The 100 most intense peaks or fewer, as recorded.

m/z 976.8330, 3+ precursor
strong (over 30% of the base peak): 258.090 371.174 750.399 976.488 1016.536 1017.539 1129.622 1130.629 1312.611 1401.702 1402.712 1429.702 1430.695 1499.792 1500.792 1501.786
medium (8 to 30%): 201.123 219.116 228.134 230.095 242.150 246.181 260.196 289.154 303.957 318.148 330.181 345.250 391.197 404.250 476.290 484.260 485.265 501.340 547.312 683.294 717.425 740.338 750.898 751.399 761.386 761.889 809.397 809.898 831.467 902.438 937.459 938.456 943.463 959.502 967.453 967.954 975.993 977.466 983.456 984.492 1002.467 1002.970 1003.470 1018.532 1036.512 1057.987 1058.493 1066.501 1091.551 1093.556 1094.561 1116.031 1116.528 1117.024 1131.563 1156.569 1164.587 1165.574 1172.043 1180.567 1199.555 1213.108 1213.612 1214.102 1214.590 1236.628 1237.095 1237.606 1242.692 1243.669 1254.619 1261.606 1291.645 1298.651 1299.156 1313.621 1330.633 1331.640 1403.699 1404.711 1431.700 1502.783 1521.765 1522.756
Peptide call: not identified
Observed mass: 2927.477 Da

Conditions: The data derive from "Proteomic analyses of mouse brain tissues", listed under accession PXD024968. The sample material stems from Mus musculus. The proteins underwent trypsin digestion. Measured on Q Exactive HF (HCD).